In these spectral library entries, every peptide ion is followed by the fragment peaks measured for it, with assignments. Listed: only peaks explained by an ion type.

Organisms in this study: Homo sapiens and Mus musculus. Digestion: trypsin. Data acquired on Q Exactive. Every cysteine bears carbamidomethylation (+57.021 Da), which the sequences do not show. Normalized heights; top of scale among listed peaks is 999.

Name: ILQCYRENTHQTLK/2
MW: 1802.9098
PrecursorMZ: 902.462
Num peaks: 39
129.10 115 y1-H2O
130.09 62 y1-NH3
147.11 200 y1
199.18 173 a2
227.17 110 b2
260.20 118 y2
266.12 68 int HQ
361.24 518 y3
471.29 73 y4-H2O
472.27 156 y4-NH3
489.30 329 y4
626.36 117 y5
649.31 79 b10-H2O++
658.31 320 b10++
713.83 90 b11-NH3++
716.33 79 y11-H2O++
722.34 913 b11++
763.86 930 b12-H2O++
772.86 999 b12++
780.87 83 y12-NH3++
789.37 197 y12++
820.40 363 b13-H2O++
829.41 446 b13++
834.43 84 b6
837.41 76 y13-NH3++
841.44 77 y7
845.92 150 y13++
893.45 789 precursor-H2O++
963.48 110 b7
1077.51 128 b8
1150.57 86 a9
1178.55 322 b9
1287.61 96 a10
1289.66 108 y10
1315.62 513 b10
1415.68 127 a11
1443.69 310 b11
1449.68 131 y11
1577.75 114 y12
How sure: firm

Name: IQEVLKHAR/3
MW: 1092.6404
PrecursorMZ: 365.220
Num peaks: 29
84.04 77 immonium E-H2O
84.08 160 immonium K-NH3
86.10 999 immonium L/I
101.07 46 immonium Q
102.05 30 immonium E
110.07 67 immonium H
112.09 28 immonium R-NH3
175.12 131 y1
192.11 41 y3++
201.12 71 int EV-CO
229.12 24 int EV
230.11 31 int QE-CO
240.10 35 int QE-H2O
242.19 25 int LK
246.15 83 y2
256.16 38 y4++
258.11 47 int QE
312.70 72 y5++
357.17 27 int QEV
362.23 57 y6++
383.21 182 y3
417.75 83 y7-H2O++
426.76 49 y7++
481.78 181 y8-H2O++
482.27 277 y8-NH3++
490.79 57 y8++
511.31 158 y4
624.39 117 y5
723.46 72 y6
How sure: firm

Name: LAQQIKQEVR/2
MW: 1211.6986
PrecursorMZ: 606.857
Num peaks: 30
84.04 139 immonium E-H2O
84.08 241 immonium K-NH3
86.10 643 immonium L/I
101.07 649 immonium Q
157.13 274 a2
175.12 508 y1
185.13 316 b2
200.10 142 int AQ
257.13 225 int QQ
274.19 647 y2
313.19 252 b3
328.16 139 int AQQ
357.18 51 int QEV
403.23 106 y3
441.25 254 b4
441.76 111 y7-H2O++
450.77 97 y7++
505.79 394 y8-H2O++
506.28 750 y8-NH3++
514.79 344 y8++
531.29 382 y4
550.31 723 y9++
597.86 119 precursor-H2O++
598.34 188 precursor-NH3++
659.38 999 y5
772.47 709 y6
883.50 121 y7-NH3
900.52 715 y7
939.52 100 b8
1028.59 268 y8
How sure: firm